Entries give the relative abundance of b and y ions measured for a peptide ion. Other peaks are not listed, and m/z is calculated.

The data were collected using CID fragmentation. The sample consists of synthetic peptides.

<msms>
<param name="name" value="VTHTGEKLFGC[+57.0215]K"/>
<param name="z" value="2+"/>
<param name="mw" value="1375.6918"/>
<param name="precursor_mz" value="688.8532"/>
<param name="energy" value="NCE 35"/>
<mz_values>201.12 307.14 313.15 338.18 364.16 439.23 441.23 469.74 496.25 507.27 511.23 615.80 624.32 625.29 639.32 752.41 753.39 866.47 881.45 938.48 1013.54 1039.52 1070.56 1176.58 1230.59</mz_values>
<intensity_values>37 28 44 286 222 111 55 35 72 765 469 734 1000 661 563 347 312 143 295 779 272 968 130 73 108</intensity_values>
<ann>"b2" "y2" "b6^2" "b3" "y3" "b4" "y7^2" "y8^2" "b5" "b9^2" "y4" "b11^2" "y5" "b6" "y11^2" "y6" "b7" "b8" "y7" "y8" "b9" "y9" "b10" "y10" "b11"</ann>
</msms>

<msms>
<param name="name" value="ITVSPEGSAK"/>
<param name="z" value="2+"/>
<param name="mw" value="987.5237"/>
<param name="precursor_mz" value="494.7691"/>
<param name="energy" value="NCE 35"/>
<mz_values>147.11 215.14 218.15 246.13 305.18 314.21 338.17 362.20 387.70 401.24 438.23 498.29 588.30 627.33 675.33 684.36 771.39 774.40 842.43 875.45</mz_values>
<intensity_values>34 321 11 21 16 16 21 53 76 149 453 3 256 20 411 11 29 1000 231 125</intensity_values>
<ann>"y1" "b2" "y2" "y5^2" "y3" "b3" "y7^2" "y4" "y8^2" "b4" "y9^2" "b5" "y6" "b6" "y7" "b7" "b8" "y8" "b9" "y9"</ann>
</msms>

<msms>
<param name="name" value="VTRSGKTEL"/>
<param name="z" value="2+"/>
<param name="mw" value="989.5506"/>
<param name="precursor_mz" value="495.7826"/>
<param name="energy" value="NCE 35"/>
<mz_values>201.12 222.63 251.14 261.14 315.19 317.67 357.22 362.19 365.71 395.72 430.24 444.26 446.25 501.28 547.31 629.37 634.34 730.42 790.44 859.46 891.49</mz_values>
<intensity_values>55 5 9 33 83 6 157 78 142 23 1000 64 157 10 21 851 82 181 12 37 34</intensity_values>
<ann>"b2" "b4^2" "b5^2" "y2" "b6^2" "y6^2" "b3" "y3" "b7^2" "y7^2" "b8^2" "b4" "y8^2" "b5" "y5" "b6" "y6" "b7" "y7" "b8" "y8"</ann>
</msms>